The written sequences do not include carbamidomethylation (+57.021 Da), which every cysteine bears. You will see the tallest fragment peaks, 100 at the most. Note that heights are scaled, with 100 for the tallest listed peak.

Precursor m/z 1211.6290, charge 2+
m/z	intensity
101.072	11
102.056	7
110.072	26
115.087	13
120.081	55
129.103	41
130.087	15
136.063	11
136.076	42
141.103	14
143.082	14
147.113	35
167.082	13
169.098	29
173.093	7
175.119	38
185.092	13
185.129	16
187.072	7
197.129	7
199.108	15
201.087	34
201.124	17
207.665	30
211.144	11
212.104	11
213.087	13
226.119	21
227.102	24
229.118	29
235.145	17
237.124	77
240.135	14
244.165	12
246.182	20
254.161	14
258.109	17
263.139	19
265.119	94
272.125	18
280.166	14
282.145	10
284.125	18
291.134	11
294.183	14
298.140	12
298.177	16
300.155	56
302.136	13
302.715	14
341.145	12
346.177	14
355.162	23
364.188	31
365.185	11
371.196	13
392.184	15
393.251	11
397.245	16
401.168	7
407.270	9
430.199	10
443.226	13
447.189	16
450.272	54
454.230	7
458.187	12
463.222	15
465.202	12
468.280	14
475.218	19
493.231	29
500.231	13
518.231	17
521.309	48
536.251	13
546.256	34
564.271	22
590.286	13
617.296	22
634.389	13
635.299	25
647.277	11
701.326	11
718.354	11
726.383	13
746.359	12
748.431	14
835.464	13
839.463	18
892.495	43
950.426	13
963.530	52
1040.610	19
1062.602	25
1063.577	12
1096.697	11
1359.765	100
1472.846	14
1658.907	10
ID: TYVEAAEGELPSLVAGSNIAGFVK, probability 99%
Mods: none
Molecular formula: C109H172N26O36
Error: +0.3 ppm
Intensity explained: 68%
Backbone bonds with an ion: 19 of 23
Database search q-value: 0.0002
From protein: NADP-specific glutamate dehydrogenase (gdh, P00369)
Taxon: Neurospora crassa
Peaks accounted for:
Imm-E 102.056
internal-AA-CO 115.087
Imm-F 120.081
y(1)-H2O 129.103
y(1)-NH3 130.087
Imm-Y 136.076
internal-AA 143.082
y(1) 147.113
internal-PS-H2O 167.082
internal-EA-CO 173.093
internal-PS 185.092
internal-IA 185.129
internal-EG 187.072
internal-EA 201.087
internal-SL 201.124
internal-LP 211.144
internal-VE 229.118
internal-YV-CO 235.145
a(2) 237.124
y(2) 246.182
internal-AEG 258.109
internal-YV 263.139
b(2) 265.119
internal-EAA 272.125
internal-LPS-H2O 280.166
internal-VEA-H2O 282.145
internal-LPS 298.177
internal-VEA 300.155
b(3)-H2O 346.177
b(3) 364.188
internal-VEAA 371.196
internal-YVE 392.184
y(3) 393.251
internal-PSLV 397.245
internal-EAAE 401.168
y(4) 450.272
internal-YVEA 463.222
internal-PSLVA 468.280
b(4)-H2O 475.218
b(4) 493.231
y(5) 521.309
b(5)-H2O 546.256
b(5) 564.271
b(6)-H2O 617.296
y(6) 634.389
b(6) 635.299
y(7) 748.431
y(8) 835.464
y(9) 892.495
b(9) 950.426
y(10) 963.530
y(11) 1062.602
y(14) 1359.765
y(15) 1472.846
y(17) 1658.907

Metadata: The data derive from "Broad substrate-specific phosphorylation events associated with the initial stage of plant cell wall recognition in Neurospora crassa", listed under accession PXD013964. The sample was sourced from Neurospora crassa. Sample conditions: strain: FGSC 2489; genotype: wild type; medium: Vogel's salts, pre-grown on 2% sucrose; treatment: glucomannodextrins; dose: 2 mM; time: 2 minute; extract: IMAC phosphopeptide enrichment. Proteins were proteolysed with trypsin. The data come from Q Exactive.